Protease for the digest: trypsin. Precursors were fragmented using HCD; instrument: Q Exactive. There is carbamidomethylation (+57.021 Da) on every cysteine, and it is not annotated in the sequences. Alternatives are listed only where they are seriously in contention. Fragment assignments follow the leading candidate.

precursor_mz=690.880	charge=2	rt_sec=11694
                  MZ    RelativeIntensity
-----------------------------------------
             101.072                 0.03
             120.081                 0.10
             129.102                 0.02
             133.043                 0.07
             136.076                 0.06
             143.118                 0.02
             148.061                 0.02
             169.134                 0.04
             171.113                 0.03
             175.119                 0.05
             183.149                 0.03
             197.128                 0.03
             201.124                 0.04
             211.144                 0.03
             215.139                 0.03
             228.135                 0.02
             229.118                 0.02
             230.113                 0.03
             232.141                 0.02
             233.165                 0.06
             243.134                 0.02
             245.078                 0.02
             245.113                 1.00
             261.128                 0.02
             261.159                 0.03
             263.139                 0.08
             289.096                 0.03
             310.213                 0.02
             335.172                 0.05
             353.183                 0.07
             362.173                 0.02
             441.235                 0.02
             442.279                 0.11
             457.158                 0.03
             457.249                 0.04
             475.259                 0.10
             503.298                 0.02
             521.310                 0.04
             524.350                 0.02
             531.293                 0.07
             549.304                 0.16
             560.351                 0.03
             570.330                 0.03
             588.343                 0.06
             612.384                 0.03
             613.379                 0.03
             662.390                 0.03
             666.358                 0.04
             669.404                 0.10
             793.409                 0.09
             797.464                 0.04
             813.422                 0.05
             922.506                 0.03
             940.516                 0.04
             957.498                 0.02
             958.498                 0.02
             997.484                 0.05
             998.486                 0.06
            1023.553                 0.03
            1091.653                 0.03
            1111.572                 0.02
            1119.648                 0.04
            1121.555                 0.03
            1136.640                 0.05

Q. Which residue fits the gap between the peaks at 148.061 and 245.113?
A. A difference of 97.052 is observed; it matches proline (P), residue mass 97.053.

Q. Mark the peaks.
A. 148.061 -> y(1)+, 245.113 -> y(2)+, 441.235 -> y(4)+, 793.409 -> y(8)+, 215.139 -> b(2)+, 475.259 -> b(4)+, 588.343 -> b(5)+, 940.516 -> b(9)+, 1136.640 -> b(11)+, 197.128 -> b(2)-H2O+, 310.213 -> b(3)-H2O+, 457.249 -> b(4)-H2O+, 570.330 -> b(5)-H2O+, 922.506 -> b(9)-H2O+, 560.351 -> a(5)+, 183.149 -> IP-CO internal, 211.144 -> IP internal, 261.128 -> LM(ox) internal, 353.183 -> PGPT internal, 362.173 -> TLM(ox) internal, 549.304 -> PGPTPV internal

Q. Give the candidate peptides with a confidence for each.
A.
1. LTLM(ox)IPGPTPVPE: 99%

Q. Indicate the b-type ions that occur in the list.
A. b2, b4, b5, b9 and b11.

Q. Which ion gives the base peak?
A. That peak, m/z 245.113, is y(2)+: the last 2 residues (PE), charge 1+.